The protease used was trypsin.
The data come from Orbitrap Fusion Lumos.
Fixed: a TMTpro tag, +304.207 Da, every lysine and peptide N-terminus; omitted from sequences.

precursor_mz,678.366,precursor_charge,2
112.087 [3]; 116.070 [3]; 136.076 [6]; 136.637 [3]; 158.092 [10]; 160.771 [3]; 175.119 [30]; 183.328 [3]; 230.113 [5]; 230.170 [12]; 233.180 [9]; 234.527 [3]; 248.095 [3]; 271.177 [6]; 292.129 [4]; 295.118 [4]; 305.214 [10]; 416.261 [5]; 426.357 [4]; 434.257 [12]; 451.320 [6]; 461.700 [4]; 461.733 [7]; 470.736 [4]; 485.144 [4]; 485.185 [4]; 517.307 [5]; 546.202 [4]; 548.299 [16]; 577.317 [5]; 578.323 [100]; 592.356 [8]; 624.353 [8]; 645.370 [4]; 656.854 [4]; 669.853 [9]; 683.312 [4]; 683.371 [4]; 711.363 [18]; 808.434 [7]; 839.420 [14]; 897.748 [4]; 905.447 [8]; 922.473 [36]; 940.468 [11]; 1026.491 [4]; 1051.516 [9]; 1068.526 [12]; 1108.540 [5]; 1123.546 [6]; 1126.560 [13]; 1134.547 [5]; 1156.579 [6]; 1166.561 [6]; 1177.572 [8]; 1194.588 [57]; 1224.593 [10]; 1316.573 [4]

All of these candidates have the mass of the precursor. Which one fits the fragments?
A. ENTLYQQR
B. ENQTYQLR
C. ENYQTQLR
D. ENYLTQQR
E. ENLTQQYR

Choice C (ENYQTQLR). Matched b and y ions per candidate: 6 for A, 9 for B, 12 for C, 8 for D and 6 for E.

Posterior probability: 99%
Identified fragments: 175.12: y(1), 416.26: y(3), 517.31: y(4), 645.37: y(5), 808.43: y(6), 922.47: y(7), 434.26: b(1), 548.30: b(2), 711.36: b(3), 839.42: b(4), 940.47: b(5), 1068.53: b(6), 158.09: y(1)-NH3, 271.18: y(2)-NH3, 905.45: y(7)-NH3, 683.37: a(3), 669.85: precursor-NH3++, 112.09: imm(R-NH3), 136.08: imm(Y), 305.21: intact tag